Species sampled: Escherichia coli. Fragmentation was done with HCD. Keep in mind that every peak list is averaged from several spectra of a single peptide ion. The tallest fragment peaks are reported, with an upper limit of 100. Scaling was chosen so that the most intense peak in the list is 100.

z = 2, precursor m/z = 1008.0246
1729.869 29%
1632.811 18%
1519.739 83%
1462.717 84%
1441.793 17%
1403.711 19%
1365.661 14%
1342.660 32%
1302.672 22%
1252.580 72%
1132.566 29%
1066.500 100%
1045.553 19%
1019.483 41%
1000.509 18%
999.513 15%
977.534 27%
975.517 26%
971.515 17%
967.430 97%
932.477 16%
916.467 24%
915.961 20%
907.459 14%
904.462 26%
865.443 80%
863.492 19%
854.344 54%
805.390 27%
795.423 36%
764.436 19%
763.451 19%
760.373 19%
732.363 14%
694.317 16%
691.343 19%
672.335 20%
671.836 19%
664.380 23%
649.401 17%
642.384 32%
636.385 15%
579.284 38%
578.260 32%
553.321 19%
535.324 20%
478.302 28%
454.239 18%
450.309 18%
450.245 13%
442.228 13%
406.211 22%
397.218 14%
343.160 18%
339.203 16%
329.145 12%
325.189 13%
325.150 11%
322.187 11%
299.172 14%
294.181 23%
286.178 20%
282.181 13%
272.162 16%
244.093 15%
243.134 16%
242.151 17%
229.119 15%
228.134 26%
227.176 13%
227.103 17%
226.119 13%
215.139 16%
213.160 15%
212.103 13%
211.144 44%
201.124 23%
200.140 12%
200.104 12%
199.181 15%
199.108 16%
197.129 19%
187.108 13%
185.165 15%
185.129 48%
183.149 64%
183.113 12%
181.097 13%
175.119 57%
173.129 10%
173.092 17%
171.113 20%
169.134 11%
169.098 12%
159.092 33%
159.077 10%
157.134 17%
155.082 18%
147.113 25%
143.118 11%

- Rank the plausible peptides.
  IATPLGPLWVIC(+57.02)DEQFR, 0.99

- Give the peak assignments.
  143.12 [int. LG-CO] | 155.08 [int. GP] | 157.13 [a2] | 159.09 [imm W] | 171.11 [int. LG] | 173.09 [int. AT] | 175.12 [y1] | 181.10 [int. TP-H2O] | 183.15 [int. PL-CO] | 185.13 [b2] | 185.17 [int. VI-CO] | 199.11 [int. TP] | 211.14 [int. PL] | 213.16 [int. VI] | 286.18 [b3] | 322.19 [y2] | 397.22 [int. PLW] | 450.25 [y3] | 454.24 [int. GPLW] | 478.30 [b5-H2O] | 535.32 [b6-H2O] | 579.28 [y4] | 664.38 [int. PLGPLW] | 694.32 [y5] | 760.37 [y12²⁺] | 854.34 [y6] | 865.44 [y14²⁺] | 907.46 [y15-NH3²⁺] | 915.96 [y15²⁺] | 916.47 [y15²⁺+i] | 967.43 [y7] | 999.51 [prec-NH3²⁺] | 1066.50 [y8] | 1252.58 [y9] | 1365.66 [y10] | 1462.72 [y11] | 1519.74 [y12] | 1632.81 [y13] | 1729.87 [y14]

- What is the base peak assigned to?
  The ion observed at m/z 1066.500 is y8. It represents the last 8 residues (VICDEQFR), charge 1+.

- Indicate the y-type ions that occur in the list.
  y1, y2, y3, y4, y5, y6, y7, y8, y9, y10, y11, y12, y13, y14 and y15.

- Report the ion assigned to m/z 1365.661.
  m/z 1365.661 is due to y10, that is, the last 10 residues (LWVICDEQFR), charge 1+.